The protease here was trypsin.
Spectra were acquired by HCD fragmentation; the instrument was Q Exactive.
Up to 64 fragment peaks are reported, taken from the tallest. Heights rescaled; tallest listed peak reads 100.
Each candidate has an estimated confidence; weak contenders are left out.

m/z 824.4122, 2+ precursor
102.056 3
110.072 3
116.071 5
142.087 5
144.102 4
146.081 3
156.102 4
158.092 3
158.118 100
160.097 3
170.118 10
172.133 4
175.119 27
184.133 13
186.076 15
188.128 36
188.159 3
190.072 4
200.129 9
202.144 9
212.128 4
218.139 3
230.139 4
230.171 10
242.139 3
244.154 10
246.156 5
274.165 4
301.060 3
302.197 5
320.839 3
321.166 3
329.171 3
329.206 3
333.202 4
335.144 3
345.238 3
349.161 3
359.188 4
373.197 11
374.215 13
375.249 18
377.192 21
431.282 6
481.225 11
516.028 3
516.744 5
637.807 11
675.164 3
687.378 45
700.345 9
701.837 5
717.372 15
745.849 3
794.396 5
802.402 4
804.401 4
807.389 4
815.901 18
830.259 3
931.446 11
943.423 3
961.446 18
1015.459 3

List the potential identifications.
[TMT6plex]-SREDEDALEQAR 99%

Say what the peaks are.
* 175.119 = y1
* 246.156 = y2
* 374.215 = y3
* 687.378 = y6
* 802.402 = y7
* 931.446 = y8
* 717.372 = b4
* 961.446 = b6
* 481.225 = b6²⁺
* 516.744 = b7²⁺
* 637.807 = b9²⁺
* 701.837 = b10²⁺
* 158.092 = y1-NH3
* 700.345 = b4-NH3
* 1015.459 = b7-NH3
* 815.901 = parent-NH3²⁺
* 102.056 = imm E
* 230.171 = cleaved tag

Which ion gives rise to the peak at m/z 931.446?
That peak, m/z 931.446, is y8: the last 8 residues (EDALEQAR), charge 1+.

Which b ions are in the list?
b4, b6, b7, b9 and b10.

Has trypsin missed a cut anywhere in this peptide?
1, C-terminal to R2.